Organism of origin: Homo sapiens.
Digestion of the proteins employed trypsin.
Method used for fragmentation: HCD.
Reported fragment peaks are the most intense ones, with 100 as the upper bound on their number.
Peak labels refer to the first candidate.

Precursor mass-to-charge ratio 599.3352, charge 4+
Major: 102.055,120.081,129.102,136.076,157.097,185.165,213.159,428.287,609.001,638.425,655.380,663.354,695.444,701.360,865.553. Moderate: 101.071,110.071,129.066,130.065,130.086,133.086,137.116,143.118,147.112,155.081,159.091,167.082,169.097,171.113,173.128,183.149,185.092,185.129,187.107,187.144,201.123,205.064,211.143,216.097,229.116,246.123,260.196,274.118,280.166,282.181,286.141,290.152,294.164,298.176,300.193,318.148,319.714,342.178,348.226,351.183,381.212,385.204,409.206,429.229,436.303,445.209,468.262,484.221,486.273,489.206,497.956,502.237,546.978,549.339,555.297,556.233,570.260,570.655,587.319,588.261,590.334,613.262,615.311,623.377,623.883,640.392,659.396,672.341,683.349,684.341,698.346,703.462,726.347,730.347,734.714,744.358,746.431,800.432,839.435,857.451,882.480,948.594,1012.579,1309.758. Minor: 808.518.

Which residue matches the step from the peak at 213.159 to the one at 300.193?
They sit 87.034 apart, and that matches serine (S) (residue mass 87.032).

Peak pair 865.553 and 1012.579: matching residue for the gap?
The gap comes to 147.026. The residue that fits is methionine (M) with oxidation, residue mass 147.035.

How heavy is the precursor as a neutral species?
Using (m/z − 1.00728) × 4, the mass is 2393.312 Da.

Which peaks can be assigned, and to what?
147.112,y1
260.196,y2
428.287,y4
638.425,y6
319.714,y6^2
695.444,y7
348.226,y7^2
808.518,y8
865.553,y9
1012.579,y10
1309.758,y13
655.380,y13^2
213.159,b2
300.193,b3
486.273,b4
701.360,b6
800.432,b7
857.451,b8
129.102,y1-H2O
130.086,y1-NH3
623.377,y13-CH4SO^2
282.181,b3-H2O
468.262,b4-H2O
555.297,b5-H2O
683.349,b6-H2O
684.341,b6-NH3
839.435,b8-H2O
185.165,a2
143.118,internal GI-CO
155.081,internal GP
157.097,internal VG
167.082,internal PS-H2O
169.097,internal PA
171.113,internal GI
173.128,internal SI-CO
183.149,internal PI-CO
185.092,internal PS
185.129,internal AI
187.107,internal VS
201.123,internal SI
205.064,internal M[Oxidation]G
211.143,internal PI
216.097,internal SQ
229.116,internal VE
246.123,internal SW-CO
274.118,internal SW
280.166,internal PSI-H2O
286.141,internal GVE
298.176,internal PSI
318.148,internal IM[Oxidation]G
445.209,internal PSIM[Oxidation]
489.206,internal SWSQ
101.071,immonium Q
102.055,immonium E
159.091,immonium W
623.883,y13-CH4SO^2 13C

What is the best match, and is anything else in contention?
IVSWSQVGVEPSIM[Oxidation]GIGPIPAIK 99%

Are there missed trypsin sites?
Zero.

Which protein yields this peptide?
Acetyl-CoA acetyltransferase, cytosolic (ACAT2, Q9BWD1), residues 280 to 302.